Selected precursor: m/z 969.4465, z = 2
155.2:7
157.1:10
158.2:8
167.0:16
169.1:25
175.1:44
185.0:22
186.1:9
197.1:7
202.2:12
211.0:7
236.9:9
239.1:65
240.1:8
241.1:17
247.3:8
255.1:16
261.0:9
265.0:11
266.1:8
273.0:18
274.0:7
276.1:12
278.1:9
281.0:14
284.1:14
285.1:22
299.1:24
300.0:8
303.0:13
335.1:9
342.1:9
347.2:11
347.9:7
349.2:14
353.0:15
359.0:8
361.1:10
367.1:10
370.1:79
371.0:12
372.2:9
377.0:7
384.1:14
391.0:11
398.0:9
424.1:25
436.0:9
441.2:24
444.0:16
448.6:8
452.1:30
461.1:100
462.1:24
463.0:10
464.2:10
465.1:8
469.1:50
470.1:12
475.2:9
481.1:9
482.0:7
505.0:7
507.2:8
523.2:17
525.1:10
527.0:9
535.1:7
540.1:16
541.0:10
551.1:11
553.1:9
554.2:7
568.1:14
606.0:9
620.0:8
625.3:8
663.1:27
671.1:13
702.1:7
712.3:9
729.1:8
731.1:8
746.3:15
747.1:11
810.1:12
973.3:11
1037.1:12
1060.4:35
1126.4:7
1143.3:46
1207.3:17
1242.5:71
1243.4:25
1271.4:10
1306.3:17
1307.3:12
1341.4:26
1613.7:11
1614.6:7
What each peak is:
* 157.1 = y1-H2O
* 169.1 = a2
* 175.1 = y1
* 197.1 = b2
* 273.0 = y2-NH3
* 284.1 = b3
* 370.1 = a4
* 398.0 = b4
* 441.2 = a5
* 444.0 = y4-NH3
* 452.1 = b5-NH3
* 461.1 = y4
* 462.1 = y4 iso1
* 469.1 = b5
* 470.1 = b5 iso1
* 540.1 = a6
* 551.1 = b6-NH3
* 568.1 = b6
* 663.1 = y6
* 810.1 = y7
* 1271.4 = y11
Ranking: {"VPSNAVVM[+15.9949]SNLM[+15.9949]SDGNDR": "99%"}
PTMs: oxidation on M8 and oxidation on M12 | Calculated monoisotopic mass: 1936.8619 Da | Error: +8.5 ppm | Matched intensity: 34% | Backbone bonds with an ion: 10 of 17 | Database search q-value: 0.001 | Order taken from the database: V1-P2, M8-L11, S13-D14, G15-D17

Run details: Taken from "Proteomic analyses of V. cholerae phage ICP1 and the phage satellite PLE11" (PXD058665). Species in the dataset: Vibrio cholerae O1 biovar El Tor str. N16961 and Vibrio phage ICP1_2006_E. The study asks whether the phage satellite PLE11 builds hybrid tails from its own and ICP1 phage tail proteins. Purified virions from ICP1 infection of PLE-negative Vibrio cholerae (ICP1 virions) and of PLE11-positive V. cholerae (PLE11 virions) were analysed by gel-based proteomics to find their structural protein composition. Recorded for this sample: strain: ICP1_2006_Dha_E deltaCRISPR deltacas2-3; material: purified ICP1 virions; genotype: PLE-negative host; treatment: infection with ICP1_2006_Dha_E deltaCRISPR deltacas2-3 at MOI 2.5. Peptides were generated by digestion with trypsin. Mass spectrometer Orbitrap Fusion Lumos, fragmentation HCD. Fragment masses are of low resolution, good to about 0.5 m/z.